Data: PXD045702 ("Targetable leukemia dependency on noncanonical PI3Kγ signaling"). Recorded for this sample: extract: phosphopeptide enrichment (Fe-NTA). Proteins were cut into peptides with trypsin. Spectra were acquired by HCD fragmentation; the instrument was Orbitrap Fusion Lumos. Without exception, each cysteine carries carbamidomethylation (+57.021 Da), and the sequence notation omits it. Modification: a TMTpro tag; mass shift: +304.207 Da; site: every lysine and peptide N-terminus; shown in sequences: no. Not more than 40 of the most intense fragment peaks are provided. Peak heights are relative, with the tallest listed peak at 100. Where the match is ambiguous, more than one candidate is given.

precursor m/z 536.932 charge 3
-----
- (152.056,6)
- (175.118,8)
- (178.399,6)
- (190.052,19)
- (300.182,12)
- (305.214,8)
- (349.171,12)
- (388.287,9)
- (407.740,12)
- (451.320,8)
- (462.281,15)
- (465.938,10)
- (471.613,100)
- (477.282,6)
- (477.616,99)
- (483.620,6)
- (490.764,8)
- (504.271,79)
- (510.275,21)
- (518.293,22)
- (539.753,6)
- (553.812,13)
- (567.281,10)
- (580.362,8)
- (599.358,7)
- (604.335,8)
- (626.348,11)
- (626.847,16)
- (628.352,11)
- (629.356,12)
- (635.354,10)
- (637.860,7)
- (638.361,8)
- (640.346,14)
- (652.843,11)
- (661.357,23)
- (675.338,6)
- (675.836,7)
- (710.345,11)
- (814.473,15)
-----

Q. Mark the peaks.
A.
ion	m/z
y1+	451.320
y2+	580.362
y4+	814.473
y4++	407.740
b3-H3PO4++	349.171
precursor-H3PO4+++	504.271
cleaved tag	305.214

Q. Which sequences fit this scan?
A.
1) S[+79.9663]RS[+79.9663]PHEK	0.90